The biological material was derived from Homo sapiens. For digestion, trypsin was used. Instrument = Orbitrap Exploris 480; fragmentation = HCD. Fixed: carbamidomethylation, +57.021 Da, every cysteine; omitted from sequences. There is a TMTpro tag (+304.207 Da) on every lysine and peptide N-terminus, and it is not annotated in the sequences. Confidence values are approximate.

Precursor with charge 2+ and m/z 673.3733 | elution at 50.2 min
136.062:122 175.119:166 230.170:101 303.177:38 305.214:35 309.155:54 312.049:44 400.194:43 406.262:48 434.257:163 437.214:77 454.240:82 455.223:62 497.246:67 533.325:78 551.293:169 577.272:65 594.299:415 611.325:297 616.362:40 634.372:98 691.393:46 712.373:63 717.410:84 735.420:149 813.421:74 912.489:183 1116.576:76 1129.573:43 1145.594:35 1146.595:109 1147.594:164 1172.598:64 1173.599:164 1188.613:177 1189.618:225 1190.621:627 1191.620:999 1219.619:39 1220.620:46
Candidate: EVTTPPNQR
Confidence: secure
Elemental formula: C51[13C]7H97N15[15N]2O19; Calculated mass: 1344.7322 Da; Bonds covered: 6 of 8; Organism: Homo sapiens; Measured neutral mass: 1344.732 Da; Order not shown by the fragments: P5-N7
What each peak is:
* 175.119 = y1
* 303.177 = y2
* 305.214 = whole tag
* 309.155 = internal PPN
* 400.194 = y3-NH3
* 406.262 = a1
* 434.257 = b1
* 437.214 = internal PPNQ
* 497.246 = y4-NH3
* 533.325 = b2
* 594.299 = y5-NH3
* 611.325 = y5
* 616.362 = b3-H2O
* 634.372 = b3
* 712.373 = y6
* 717.410 = b4-H2O
* 735.420 = b4
* 813.421 = y7
* 912.489 = y8